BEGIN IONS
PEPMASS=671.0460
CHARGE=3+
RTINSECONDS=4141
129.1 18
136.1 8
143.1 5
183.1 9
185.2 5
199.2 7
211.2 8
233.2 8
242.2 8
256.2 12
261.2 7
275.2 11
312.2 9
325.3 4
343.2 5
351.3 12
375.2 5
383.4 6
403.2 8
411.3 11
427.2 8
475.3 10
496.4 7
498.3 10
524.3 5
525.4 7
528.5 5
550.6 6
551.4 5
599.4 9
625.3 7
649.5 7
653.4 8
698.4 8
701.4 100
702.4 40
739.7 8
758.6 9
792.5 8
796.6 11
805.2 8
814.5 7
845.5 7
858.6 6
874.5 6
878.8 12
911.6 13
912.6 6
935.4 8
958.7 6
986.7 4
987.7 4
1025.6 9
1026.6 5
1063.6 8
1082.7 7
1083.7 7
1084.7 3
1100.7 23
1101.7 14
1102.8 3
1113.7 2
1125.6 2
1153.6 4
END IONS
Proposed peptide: AALFLQTLKNPLPEAEAGK
How sure: confident, 99%
Modifications: none | Theoretical neutral mass: 2010.1150 Da | Mass error: +0.6 ppm | Share of listed intensity explained: 56% | Bonds covered: 10 of 18 | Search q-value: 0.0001 | Taxon: Homo sapiens | Precursor neutral mass: 2010.116 Da | Order not shown by the fragments: L5-L8, P13-E14, A15-E16, A17-K19
Ion assignments: b2 143.1, b3 256.2, y3 275.2, y7^2 351.3, b4 403.2, y5 475.3, b5-H2O 498.3, b11^2 599.4, y7 701.4, y7 iso1 702.4, y15^2 805.2, y8 814.5, b8 858.6, y16^2 878.8, y9 911.6, y9 iso1 912.6, y17^2 935.4, b9 986.7, y10 1025.6, y10 iso1 1026.6, b10-H2O 1082.7, b10 1100.7, b10 iso1 1101.7, y11 1153.6

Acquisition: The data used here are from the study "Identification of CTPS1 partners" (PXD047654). This sample is of Homo sapiens origin. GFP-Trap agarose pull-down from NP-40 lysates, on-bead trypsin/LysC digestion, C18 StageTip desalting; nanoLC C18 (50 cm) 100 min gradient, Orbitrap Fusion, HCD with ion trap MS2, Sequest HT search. Conditions of this sample: strain: HEK293T; material: cells; extract: GFP-Trap immunoprecipitate, on-bead tryptic digest. The sample was digested using trypsin. The mass spectrometer used was Orbitrap Fusion, with HCD as the fragmentation method. Fragment m/z values are accurate only to about 0.5.